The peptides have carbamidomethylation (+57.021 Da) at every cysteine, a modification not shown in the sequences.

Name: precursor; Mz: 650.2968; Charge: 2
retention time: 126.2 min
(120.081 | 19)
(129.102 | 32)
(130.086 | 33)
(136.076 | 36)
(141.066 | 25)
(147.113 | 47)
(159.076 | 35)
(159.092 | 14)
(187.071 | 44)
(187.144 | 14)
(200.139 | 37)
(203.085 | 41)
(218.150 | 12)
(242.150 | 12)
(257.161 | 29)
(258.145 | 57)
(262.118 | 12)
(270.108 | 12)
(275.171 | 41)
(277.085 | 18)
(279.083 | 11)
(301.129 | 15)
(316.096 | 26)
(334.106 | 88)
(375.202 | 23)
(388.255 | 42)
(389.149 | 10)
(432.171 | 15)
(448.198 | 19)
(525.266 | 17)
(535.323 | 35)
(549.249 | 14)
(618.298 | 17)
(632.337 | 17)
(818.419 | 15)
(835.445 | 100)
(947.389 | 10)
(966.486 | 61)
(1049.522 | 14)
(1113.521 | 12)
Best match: GEM(ox)MWNFLQK
Probability correct: 99%
Modified residues: oxidation on M3
Chemical formula: C58H86N14O16S2
Monoisotopic mass: 1298.5788 Da
Precursor mass error: +0.2 ppm
Bond coverage: 7 of 9
Order not shown by the fragments: G1-E2, W5-N6
Peak assignments: 147.113 y1 | 275.171 y2 | 388.255 y3 | 535.323 y4 | 835.445 y6 | 966.486 y7 | 1113.521 y8 | 187.071 b2 | 334.106 b3 | 129.102 y1-H2O | 130.086 y1-NH3 | 257.161 y2-H2O | 258.145 y2-NH3 | 632.337 y5-NH3 | 818.419 y6-NH3 | 1049.522 y8-CH4SO | 270.108 b3-CH4SO | 316.096 b3-H2O | 159.076 a2 | 618.298 parent-CH4SO++ | 242.150 int(LQ) | 262.118 int(NF) | 277.085 int(EM(ox)) | 279.083 int(M(ox)M) | 301.129 int(WN) | 375.202 int(NFL) | 432.171 int(MWN) | 448.198 int(WNF) | 120.081 imm(F) | 159.092 imm(W)

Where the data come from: Sample source (organism): Nautilia sp. PV-1. The digestion used trypsin. The peptides were measured on Q Exactive HF.